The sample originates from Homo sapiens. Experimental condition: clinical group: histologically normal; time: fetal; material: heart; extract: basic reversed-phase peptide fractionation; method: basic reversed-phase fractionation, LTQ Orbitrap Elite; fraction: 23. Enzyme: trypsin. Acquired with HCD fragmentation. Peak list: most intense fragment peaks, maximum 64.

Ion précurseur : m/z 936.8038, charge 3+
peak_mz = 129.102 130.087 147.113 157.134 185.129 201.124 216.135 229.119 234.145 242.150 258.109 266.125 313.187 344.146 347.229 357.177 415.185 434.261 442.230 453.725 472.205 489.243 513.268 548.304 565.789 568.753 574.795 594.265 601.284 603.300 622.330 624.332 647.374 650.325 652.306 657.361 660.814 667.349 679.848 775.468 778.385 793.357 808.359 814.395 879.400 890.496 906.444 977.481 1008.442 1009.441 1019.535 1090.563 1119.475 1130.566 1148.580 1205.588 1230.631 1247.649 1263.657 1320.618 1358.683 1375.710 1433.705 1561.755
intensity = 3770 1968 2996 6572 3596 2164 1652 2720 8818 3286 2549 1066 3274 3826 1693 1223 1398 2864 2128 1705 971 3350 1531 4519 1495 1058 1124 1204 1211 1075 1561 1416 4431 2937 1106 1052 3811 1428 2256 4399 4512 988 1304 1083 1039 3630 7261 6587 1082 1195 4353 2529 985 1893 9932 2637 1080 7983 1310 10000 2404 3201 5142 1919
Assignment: ALQEAHQQALDDLQVEEDKVNSLSK (0.99)
Modified residues: none
Elemental formula: C118H194N34O45
Calculated monoisotopic mass: 2807.3937 Da
Error: -1.5 ppm
Bond coverage: 23 of 24
Source protein: Myosin-6 (MYH6, P13533)
Taxon: Homo sapiens
Precursor neutral mass: 2807.390 Da
Residues whose order the peaks leave open: A1-L2
Ion assignments: 1320.62 is b(12) | 1148.58 is y(10) | 234.15 is y(2) | 1247.65 is y(11) | 906.44 is b(8) | 977.48 is b(9) | 157.13 is a(2) | 1433.71 is b(13) | 548.30 is y(5) | 778.39 is b(7) | 647.37 is y(6) | 775.47 is y(7) | 1019.54 is y(9) | 344.15 is int. LDD | 660.81 is b(12)²⁺ | 129.10 is y(1)-H2O | 890.50 is y(8) | 185.13 is b(2) | 489.24 is b(9)²⁺ | 242.15 is int. LQ | 313.19 is b(3) | 1375.71 is y(12) | 147.11 is y(1) | 650.33 is b(6) | 434.26 is y(4) | 229.12 is int. LD | 1205.59 is b(11) | 258.11 is int. QE | 1090.56 is b(10) | 1358.68 is y(12)-NH3 | 679.85 is y(12)-NH3²⁺ | 201.12 is int. SL | 442.23 is b(4) | 130.09 is y(1)-NH3 | 1561.76 is b(14) | 1130.57 is y(10)-H2O | 453.73 is b(8)²⁺ | 347.23 is y(3) | 216.14 is y(2)-H2O | 622.33 is a(6) | 513.27 is b(5) | 565.79 is y(10)-H2O²⁺ | 624.33 is y(11)²⁺ | 415.19 is int. ALDD | 357.18 is int. DLQ | 574.80 is y(10)²⁺ | 652.31 is b(12)-NH3²⁺ | 1230.63 is y(11)-NH3 | 603.30 is b(11)²⁺ | 266.13 is int. HQ | 472.21 is int. DDLQ